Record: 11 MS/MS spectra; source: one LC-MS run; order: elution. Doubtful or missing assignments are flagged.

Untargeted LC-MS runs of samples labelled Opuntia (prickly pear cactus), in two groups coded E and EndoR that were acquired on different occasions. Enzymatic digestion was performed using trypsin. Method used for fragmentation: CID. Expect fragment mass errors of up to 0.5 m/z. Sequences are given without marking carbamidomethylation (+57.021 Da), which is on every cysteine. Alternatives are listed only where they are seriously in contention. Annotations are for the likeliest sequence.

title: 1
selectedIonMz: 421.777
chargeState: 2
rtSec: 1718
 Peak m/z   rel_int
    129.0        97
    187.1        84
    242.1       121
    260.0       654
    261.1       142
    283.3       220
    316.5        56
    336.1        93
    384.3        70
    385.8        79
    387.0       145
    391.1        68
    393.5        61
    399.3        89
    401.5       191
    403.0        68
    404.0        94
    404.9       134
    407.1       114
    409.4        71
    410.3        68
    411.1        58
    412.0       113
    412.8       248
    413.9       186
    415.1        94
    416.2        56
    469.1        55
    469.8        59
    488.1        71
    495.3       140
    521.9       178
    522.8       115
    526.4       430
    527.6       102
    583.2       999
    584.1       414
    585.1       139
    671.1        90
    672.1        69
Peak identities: 260.0 -> y2; 412.0 -> b4; 526.4 -> b5; 583.2 -> b6; 129.0 -> y1-H2O; 242.1 -> y2-H2O; 412.8 -> p-H2O^2+; 584.1 -> b6 M+1
Peptide: GLKINGLK (outside chance); KLIGNGLK (outside chance); KLINNLK (outside chance)

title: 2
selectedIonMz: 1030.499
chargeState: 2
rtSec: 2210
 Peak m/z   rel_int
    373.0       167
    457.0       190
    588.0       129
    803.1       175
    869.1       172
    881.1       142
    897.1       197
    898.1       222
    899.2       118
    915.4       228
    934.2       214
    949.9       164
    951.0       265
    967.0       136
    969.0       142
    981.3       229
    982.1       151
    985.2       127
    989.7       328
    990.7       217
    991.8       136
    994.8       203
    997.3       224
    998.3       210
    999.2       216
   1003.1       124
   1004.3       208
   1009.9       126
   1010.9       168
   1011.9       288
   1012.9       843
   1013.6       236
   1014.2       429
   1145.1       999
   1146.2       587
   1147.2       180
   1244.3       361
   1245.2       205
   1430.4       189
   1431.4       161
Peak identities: 1145.1 -> y12; 1244.3 -> y13; 1430.4 -> y15; 915.4 -> b9; 373.0 -> y4-NH3; 897.1 -> b9-H2O; 898.1 -> b9-NH3; 899.2 -> b9-NH3 M+1; 1146.2 -> y12 M+1; 1245.2 -> y13 M+1; 1431.4 -> y15 M+1
Peptide: SQNNSVSVVPTAEGNSVADGK (outside chance)

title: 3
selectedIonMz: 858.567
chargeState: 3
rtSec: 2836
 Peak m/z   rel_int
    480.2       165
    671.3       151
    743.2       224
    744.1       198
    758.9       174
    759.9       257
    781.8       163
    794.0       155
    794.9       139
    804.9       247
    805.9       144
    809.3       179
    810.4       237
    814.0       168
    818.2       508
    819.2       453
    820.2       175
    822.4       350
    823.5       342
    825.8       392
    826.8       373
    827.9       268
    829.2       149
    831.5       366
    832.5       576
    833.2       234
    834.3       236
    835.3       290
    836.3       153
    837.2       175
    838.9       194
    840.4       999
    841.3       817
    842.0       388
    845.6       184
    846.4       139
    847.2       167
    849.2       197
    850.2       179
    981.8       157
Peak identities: no assignments
Peptide: no confident match

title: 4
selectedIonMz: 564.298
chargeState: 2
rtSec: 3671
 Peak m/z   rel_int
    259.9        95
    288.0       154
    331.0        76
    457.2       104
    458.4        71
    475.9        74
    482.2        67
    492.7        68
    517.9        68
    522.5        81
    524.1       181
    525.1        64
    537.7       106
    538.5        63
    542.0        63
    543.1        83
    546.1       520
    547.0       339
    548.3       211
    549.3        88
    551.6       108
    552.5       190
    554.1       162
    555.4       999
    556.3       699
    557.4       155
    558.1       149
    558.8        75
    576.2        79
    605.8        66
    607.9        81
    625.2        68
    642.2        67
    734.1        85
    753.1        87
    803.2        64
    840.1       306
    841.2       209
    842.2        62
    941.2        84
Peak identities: 331.0 -> y3; 625.2 -> y5; 753.1 -> y6; 840.1 -> y7; 941.2 -> y8; 288.0 -> b2; 259.9 -> y2 or a2; 555.4 -> p-H2O^2+; 841.2 -> y7 M+1
Peptide: WTSQFFALK (favoured)

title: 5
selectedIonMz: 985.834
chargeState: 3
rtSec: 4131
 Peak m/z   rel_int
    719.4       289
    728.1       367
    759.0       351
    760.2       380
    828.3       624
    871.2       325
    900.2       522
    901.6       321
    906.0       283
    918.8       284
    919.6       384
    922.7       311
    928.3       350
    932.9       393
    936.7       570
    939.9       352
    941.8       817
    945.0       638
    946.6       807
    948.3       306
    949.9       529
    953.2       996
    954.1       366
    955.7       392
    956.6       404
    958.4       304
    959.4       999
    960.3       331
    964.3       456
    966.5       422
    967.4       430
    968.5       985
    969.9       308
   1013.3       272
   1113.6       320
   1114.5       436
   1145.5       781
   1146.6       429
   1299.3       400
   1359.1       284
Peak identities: no assignments
Peptide: no confident match

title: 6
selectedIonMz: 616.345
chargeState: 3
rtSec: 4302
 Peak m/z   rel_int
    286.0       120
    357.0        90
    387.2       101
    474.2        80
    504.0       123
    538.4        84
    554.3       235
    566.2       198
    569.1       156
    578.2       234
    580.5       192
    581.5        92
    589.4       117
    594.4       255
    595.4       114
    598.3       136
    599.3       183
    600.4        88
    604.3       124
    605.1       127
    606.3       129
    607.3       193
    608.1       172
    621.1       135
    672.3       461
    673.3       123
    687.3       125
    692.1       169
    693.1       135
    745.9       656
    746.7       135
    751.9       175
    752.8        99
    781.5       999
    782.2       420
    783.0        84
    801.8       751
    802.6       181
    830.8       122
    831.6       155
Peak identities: no assignments
Peptide: unidentified

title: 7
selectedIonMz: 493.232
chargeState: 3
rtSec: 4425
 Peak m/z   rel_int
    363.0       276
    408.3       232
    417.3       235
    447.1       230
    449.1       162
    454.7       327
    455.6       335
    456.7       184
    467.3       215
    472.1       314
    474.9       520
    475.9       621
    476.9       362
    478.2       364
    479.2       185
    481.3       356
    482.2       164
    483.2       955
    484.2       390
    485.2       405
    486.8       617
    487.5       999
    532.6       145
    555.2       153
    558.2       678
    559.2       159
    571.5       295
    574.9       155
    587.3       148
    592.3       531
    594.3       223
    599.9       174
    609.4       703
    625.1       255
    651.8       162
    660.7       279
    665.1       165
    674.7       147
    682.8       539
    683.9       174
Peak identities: no assignments
Peptide: no reliable match

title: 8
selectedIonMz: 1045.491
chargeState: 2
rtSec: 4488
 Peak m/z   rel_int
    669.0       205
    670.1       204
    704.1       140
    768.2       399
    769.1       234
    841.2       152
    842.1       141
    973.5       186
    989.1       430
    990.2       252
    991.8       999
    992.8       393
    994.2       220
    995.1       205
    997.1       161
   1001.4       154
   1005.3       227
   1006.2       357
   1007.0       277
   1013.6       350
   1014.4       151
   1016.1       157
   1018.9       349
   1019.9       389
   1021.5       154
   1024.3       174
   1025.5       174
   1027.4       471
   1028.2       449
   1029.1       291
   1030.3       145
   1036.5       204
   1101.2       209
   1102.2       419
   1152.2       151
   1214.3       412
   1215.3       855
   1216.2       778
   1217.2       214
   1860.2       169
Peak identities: no assignments
Peptide: none found

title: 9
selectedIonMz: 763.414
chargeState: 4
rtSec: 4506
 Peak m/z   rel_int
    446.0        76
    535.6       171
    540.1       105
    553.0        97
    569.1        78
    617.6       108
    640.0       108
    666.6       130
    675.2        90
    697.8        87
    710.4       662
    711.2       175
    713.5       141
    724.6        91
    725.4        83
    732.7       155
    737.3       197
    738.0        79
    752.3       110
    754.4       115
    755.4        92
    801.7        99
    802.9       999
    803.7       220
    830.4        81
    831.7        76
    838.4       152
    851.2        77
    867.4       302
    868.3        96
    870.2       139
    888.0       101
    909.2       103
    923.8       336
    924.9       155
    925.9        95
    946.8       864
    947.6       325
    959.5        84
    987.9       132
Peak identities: 666.6 -> y6; 617.6 -> b6; 640.0 -> b13^2+
Peptide: M[+15.9949]ELGLGIHGEPGAAVVDLQPADVVVAHVLK (probable)

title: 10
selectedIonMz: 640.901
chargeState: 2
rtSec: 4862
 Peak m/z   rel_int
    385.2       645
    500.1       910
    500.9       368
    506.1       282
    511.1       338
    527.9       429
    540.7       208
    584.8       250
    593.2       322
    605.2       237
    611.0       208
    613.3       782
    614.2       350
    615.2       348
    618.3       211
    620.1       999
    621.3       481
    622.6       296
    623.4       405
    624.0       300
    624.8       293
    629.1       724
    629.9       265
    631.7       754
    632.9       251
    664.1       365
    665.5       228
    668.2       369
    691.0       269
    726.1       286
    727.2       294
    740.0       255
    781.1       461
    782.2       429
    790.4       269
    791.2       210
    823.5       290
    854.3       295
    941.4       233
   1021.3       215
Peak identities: 385.2 -> y3; 500.1 -> y4; 613.3 -> y5; 726.1 -> y6; 854.3 -> y7; 941.4 -> y8; 527.9 -> y9^2+; 668.2 -> b6; 781.1 -> b7; 631.7 -> p-H2O^2+; 500.9 -> y4 M+1; 614.2 -> y5 M+1
Peptide: LLLSQILDPLR (secure)

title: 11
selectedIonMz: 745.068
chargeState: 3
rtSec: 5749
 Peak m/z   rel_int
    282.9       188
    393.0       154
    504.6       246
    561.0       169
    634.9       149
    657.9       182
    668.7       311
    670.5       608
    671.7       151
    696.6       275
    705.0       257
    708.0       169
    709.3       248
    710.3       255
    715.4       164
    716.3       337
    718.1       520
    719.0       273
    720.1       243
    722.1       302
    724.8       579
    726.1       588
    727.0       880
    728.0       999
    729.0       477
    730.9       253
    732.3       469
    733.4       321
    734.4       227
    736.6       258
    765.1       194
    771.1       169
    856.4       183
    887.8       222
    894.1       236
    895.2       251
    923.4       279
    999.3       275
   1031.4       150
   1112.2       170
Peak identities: 393.0 -> y3; 765.1 -> y6; 894.1 -> y7; 561.0 -> y9^2+; 895.2 -> y16^2+; 716.3 -> b7; 999.3 -> b10; 670.5 -> b13^2+; 856.4 -> b16^2+
Peptide: APLYGTLIGLLNLENEEFAR (probable)